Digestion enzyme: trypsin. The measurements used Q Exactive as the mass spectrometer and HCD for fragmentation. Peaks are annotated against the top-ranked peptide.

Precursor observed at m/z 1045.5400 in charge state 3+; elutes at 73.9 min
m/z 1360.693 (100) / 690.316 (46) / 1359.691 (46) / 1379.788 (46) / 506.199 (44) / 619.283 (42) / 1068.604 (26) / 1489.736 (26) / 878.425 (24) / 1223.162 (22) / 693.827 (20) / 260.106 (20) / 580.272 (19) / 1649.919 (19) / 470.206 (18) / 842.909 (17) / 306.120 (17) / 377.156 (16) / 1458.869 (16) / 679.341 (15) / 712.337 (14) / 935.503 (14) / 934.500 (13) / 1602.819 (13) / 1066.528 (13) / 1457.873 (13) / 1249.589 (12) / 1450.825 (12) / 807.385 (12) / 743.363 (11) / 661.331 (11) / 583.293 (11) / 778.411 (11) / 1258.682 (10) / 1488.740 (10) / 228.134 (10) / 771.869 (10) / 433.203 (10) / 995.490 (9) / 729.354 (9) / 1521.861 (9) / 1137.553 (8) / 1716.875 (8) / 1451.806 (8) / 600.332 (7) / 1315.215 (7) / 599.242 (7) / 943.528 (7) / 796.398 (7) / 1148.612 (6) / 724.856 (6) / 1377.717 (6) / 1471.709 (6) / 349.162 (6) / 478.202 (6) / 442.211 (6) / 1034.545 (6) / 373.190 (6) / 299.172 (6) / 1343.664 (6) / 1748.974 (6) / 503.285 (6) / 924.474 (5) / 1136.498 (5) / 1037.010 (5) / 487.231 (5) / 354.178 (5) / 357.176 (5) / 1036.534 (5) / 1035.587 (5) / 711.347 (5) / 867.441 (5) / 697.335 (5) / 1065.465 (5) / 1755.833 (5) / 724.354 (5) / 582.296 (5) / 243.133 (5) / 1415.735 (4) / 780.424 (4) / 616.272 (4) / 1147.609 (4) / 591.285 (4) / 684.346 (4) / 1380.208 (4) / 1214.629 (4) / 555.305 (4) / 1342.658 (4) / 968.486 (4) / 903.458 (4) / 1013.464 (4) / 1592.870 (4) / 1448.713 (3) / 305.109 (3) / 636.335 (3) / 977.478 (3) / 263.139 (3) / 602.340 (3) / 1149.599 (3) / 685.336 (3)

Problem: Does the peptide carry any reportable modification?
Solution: Yes. On the peptide: cyclisation to pyroglutamate on the N-terminus.

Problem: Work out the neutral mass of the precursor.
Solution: Applying (m/z − 1.00728) × 3 yields 3133.598 Da.

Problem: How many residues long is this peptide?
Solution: Length: 30 residues.

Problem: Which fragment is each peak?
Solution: 503.285 -> y4; 1068.604 -> y9; 1379.788 -> y12; 1450.825 -> y13; 1521.861 -> y14; 1649.919 -> y16; 1748.974 -> y17; 943.528 -> y18(2+); 1035.587 -> y20(2+); 1223.162 -> y23(2+); 1258.682 -> y24(2+); 1315.215 -> y25(2+); 306.120 -> b3; 377.156 -> b4; 506.199 -> b5; 619.283 -> b6; 690.316 -> b7; 1065.465 -> b10; 1136.498 -> b11; 1249.589 -> b12; 693.827 -> b13(2+); 743.363 -> b14(2+); 771.869 -> b15(2+); 807.385 -> b16(2+); 842.909 -> b17(2+); 1755.833 -> b18; 878.425 -> b18(2+); 977.478 -> b20(2+); 1214.629 -> y23-NH3(2+); 1137.553 -> b23-H2O(2+); 349.162 -> a4; 478.202 -> a5; 591.285 -> a6; 228.134 -> int VGA; 243.133 -> int EL; 299.172 -> int VGAA; 354.178 -> int PQQ; 357.176 -> int DQL; 697.335 -> int PYDAIH

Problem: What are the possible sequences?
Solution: (-17.03)-QGHAELAPYDAIHVGAAAPTLPQQLVDQLK
Probability: 90%
Other contenders: -

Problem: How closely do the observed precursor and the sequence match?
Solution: The error is -6.8 ppm relative to the theoretical m/z of 1045.5472.

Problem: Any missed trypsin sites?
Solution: Missed sites: 0.